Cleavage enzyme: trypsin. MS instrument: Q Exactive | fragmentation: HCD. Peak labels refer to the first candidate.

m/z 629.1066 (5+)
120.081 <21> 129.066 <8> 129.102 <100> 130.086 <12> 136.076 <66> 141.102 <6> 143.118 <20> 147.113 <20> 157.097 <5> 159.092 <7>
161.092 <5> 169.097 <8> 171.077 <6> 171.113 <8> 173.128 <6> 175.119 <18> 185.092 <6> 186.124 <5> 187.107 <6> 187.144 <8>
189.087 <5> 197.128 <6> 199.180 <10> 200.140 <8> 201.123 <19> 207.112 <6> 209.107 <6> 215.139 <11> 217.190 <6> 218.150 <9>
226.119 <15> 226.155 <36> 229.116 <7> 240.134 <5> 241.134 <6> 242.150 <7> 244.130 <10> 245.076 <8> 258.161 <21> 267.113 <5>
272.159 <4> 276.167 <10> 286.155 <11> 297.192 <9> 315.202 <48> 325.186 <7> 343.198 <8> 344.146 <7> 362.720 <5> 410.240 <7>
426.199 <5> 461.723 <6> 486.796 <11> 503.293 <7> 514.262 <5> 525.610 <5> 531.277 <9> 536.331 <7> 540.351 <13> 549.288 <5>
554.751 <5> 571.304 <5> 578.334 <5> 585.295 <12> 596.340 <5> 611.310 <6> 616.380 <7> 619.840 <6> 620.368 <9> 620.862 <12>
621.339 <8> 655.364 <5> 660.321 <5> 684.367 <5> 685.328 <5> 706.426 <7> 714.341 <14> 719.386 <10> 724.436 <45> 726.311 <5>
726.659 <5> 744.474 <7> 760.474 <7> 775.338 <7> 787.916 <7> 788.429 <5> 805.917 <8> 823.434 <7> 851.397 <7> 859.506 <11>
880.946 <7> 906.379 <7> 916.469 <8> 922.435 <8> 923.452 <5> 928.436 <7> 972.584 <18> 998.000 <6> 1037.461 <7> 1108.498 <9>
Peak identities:
129.066 → b2
129.102 → y1-H2O
130.086 → y1-NH3
136.076 → imm(Y)
147.113 → y1
200.140 → y2-H2O
201.123 → y2-NH3
218.150 → y2
242.150 → b3
272.159 → int. GIT
297.192 → y3-H2O
315.202 → y3
325.186 → b4-H2O
343.198 → b4
344.146 → int. VED
362.720 → y7 2+
410.240 → int. PSPK
514.262 → int. IRED
525.610 → y14 3+
540.351 → y5
549.288 → y15 3+
611.310 → y17 3+
706.426 → y7-H2O
719.386 → y13 2+
724.436 → y7
775.338 → b15-H2O 2+
787.916 → y14 2+
823.434 → y15 2+
880.946 → y16 2+
916.469 → y17 2+
998.000 → y18 2+
Proposed sequence: AGITSDKVEDMYADAHEAIREDPSPKPAK
Match confidence: 99%
Next best: none close
Modified residues: none | Chemical formula: C134H213N37O48S | Precursor mass error: -3.8 ppm | Share of listed intensity explained: 45% | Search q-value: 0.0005 | Observed mass: 3140.497 Da | Order not fixed by the main ion series: A1-G2, S5-M11, E17-D22, P23-S24, P25-K26